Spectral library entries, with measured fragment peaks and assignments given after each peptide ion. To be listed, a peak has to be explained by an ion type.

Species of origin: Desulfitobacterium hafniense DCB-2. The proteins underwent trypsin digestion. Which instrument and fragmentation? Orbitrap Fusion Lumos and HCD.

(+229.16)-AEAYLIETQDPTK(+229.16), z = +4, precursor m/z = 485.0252
mz: 101.072 y: 45 id: Q immonium | mz: 102.056 y: 26 id: E immonium | mz: 136.077 y: 478 id: Y immonium | mz: 171.115 y: 35 id: int(PT-CO)
mz: 185.094 y: 72 id: int(DP-CO) | mz: 199.110 y: 16 id: int(PT) | mz: 199.183 y: 100 id: int(LI-CO) | mz: 203.105 y: 24 id: int(ET-CO)
mz: 212.105 y: 56 id: int(TQ-H2O) | mz: 213.089 y: 100 id: int(DP) | mz: 215.141 y: 104 id: int(IE-CO) | mz: 216.100 y: 18 id: int(QD-CO)
mz: 227.178 y: 45 id: int(LI) | mz: 230.116 y: 127 id: int(TQ) | mz: 230.163 y: 16 id: y2-H2O^2+ | mz: 230.173 y: 200 id: whole tag
mz: 231.100 y: 24 id: int(ET) | mz: 243.137 y: 130 id: int(IE) | mz: 244.096 y: 113 id: int(QD) | mz: 249.163 y: 15 id: int(YL-CO)
mz: 273.216 y: 44 id: a1 | mz: 277.158 y: 10 id: int(YL) | mz: 278.690 y: 24 id: y3-H2O^2+ | mz: 287.695 y: 150 id: y3^2+
mz: 301.211 y: 105 id: b1 | mz: 326.175 y: 27 id: int(IET-H2O) | mz: 327.134 y: 19 id: int(TQD-H2O) | mz: 336.204 y: 15 id: y4-H2O^2+
mz: 341.150 y: 55 id: int(QDP) | mz: 344.186 y: 22 id: int(IET) | mz: 345.145 y: 126 id: int(TQD) | mz: 356.222 y: 12 id: int(LIE)
mz: 376.280 y: 438 id: y1 | mz: 400.234 y: 17 id: y5-H2O^2+ | mz: 402.260 y: 103 id: a2 | mz: 430.255 y: 542 id: b2
mz: 459.319 y: 121 id: y2-H2O | mz: 473.298 y: 181 id: a3 | mz: 474.189 y: 13 id: int(ETQD) | mz: 477.329 y: 392 id: y2
mz: 501.293 y: 999 id: b3 | mz: 556.373 y: 303 id: y3-H2O | mz: 574.383 y: 611 id: y3 | mz: 636.363 y: 241 id: a4
mz: 664.358 y: 914 id: b4 | mz: 671.401 y: 72 id: y4-H2O | mz: 689.412 y: 89 id: y4 | mz: 749.449 y: 48 id: a5
mz: 777.444 y: 375 id: b5 | mz: 800.448 y: 13 id: y5-NH3 | mz: 817.471 y: 11 id: y5 | mz: 890.529 y: 47 id: b6
mz: 918.520 y: 11 id: y6 | mz: 1019.573 y: 18 id: b7
Estimated probability: 0.99

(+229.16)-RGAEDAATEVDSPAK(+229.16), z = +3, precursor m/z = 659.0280
mz: 102.056 y: 209 id: E immonium | mz: 230.172 y: 948 id: whole tag | mz: 240.100 y: 269 id: int(GAE-H2O) | mz: 256.131 y: 273 id: int(SPA)
mz: 258.110 y: 574 id: int(GAE) | mz: 376.279 y: 942 id: y1 | mz: 379.707 y: 828 id: b5^2+ | mz: 415.226 y: 389 id: b6^2+
mz: 447.317 y: 835 id: y2 | mz: 450.745 y: 338 id: b7^2+ | mz: 492.264 y: 238 id: b8-H2O^2+ | mz: 501.269 y: 225 id: b8^2+
mz: 544.371 y: 999 id: y3 | mz: 565.791 y: 523 id: b9^2+ | mz: 566.292 y: 576 id: b9^2+ isotope | mz: 631.403 y: 952 id: y4
mz: 741.379 y: 213 id: b5-NH3 | mz: 746.431 y: 434 id: y5 | mz: 758.404 y: 437 id: b5 | mz: 812.420 y: 223 id: b6-NH3
mz: 845.500 y: 176 id: y6 | mz: 872.488 y: 244 id: a7 | mz: 900.479 y: 233 id: b7 | mz: 1130.573 y: 290 id: b9
Estimated probability: 0.99

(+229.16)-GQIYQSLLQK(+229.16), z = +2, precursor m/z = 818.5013
mz: 136.077 y: 74 id: Y immonium | mz: 201.124 y: 45 id: int(SL) | mz: 230.171 y: 926 id: whole tag | mz: 242.151 y: 29 id: int(QI)
mz: 259.198 y: 108 id: a1 | mz: 287.193 y: 283 id: b1 | mz: 292.131 y: 55 id: int(YQ) | mz: 329.183 y: 67 id: int(QSL)
mz: 361.151 y: 31 id: int(YQS-H2O) | mz: 376.278 y: 435 id: y1 | mz: 379.164 y: 59 id: int(YQS) | mz: 387.258 y: 416 id: a2
mz: 415.253 y: 999 id: b2 | mz: 487.311 y: 81 id: y2-NH3 | mz: 500.343 y: 354 id: a3 | mz: 504.337 y: 291 id: y2
mz: 528.338 y: 555 id: b3 | mz: 617.423 y: 288 id: y3 | mz: 663.407 y: 144 id: a4 | mz: 691.402 y: 332 id: b4
mz: 730.507 y: 188 id: y4 | mz: 809.986 y: 58 id: p-NH3^2+ | mz: 878.498 y: 172 id: a6 | mz: 888.481 y: 158 id: b6-H2O
mz: 906.493 y: 491 id: b6 | mz: 927.585 y: 40 id: y6-H2O | mz: 928.571 y: 100 id: y6-NH3 | mz: 945.599 y: 145 id: y6
mz: 991.582 y: 117 id: a7 | mz: 1001.568 y: 178 id: b7-H2O | mz: 1002.550 y: 42 id: b7-NH3 | mz: 1019.577 y: 341 id: b7
mz: 1108.661 y: 200 id: y7 | mz: 1132.663 y: 252 id: b8 | mz: 1221.745 y: 84 id: y8 | mz: 1260.717 y: 109 id: b9
Estimated probability: 0.99

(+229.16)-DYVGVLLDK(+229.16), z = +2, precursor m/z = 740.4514
mz: 136.077 y: 60 id: Y immonium | mz: 157.098 y: 15 id: int(VG) | mz: 230.172 y: 937 id: whole tag | mz: 235.146 y: 37 id: int(YV-CO)
mz: 256.167 y: 27 id: int(VGV) | mz: 263.141 y: 30 id: int(YV) | mz: 270.183 y: 49 id: int(GVL) | mz: 320.163 y: 40 id: int(YVG)
mz: 342.205 y: 19 id: int(LLD) | mz: 345.200 y: 937 id: b1 | mz: 359.252 y: 27 id: y1-NH3 | mz: 376.279 y: 999 id: y1
mz: 419.232 y: 17 id: int(YVGV) | mz: 474.280 y: 23 id: y2-NH3 | mz: 480.270 y: 461 id: a2 | mz: 491.307 y: 298 id: y2
mz: 508.265 y: 828 id: b2 | mz: 559.349 y: 15 id: y8-H2O^2+ | mz: 579.339 y: 270 id: a3 | mz: 604.392 y: 348 id: y3
mz: 607.334 y: 538 id: b3 | mz: 636.361 y: 17 id: a4 | mz: 664.356 y: 862 id: b4 | mz: 717.477 y: 385 id: y4
mz: 731.446 y: 50 id: p-H2O^2+ | mz: 735.430 y: 350 id: a5 | mz: 745.414 y: 13 id: b5-H2O | mz: 763.425 y: 782 id: b5
mz: 816.546 y: 97 id: y5 | mz: 848.515 y: 61 id: a6 | mz: 855.558 y: 16 id: y6-H2O | mz: 858.498 y: 18 id: b6-H2O
mz: 873.568 y: 514 id: y6 | mz: 876.510 y: 485 id: b6 | mz: 961.598 y: 19 id: a7 | mz: 972.637 y: 194 id: y7
mz: 989.595 y: 177 id: b7 | mz: 1104.623 y: 388 id: b8 | mz: 1135.702 y: 201 id: y8
Estimated probability: 0.99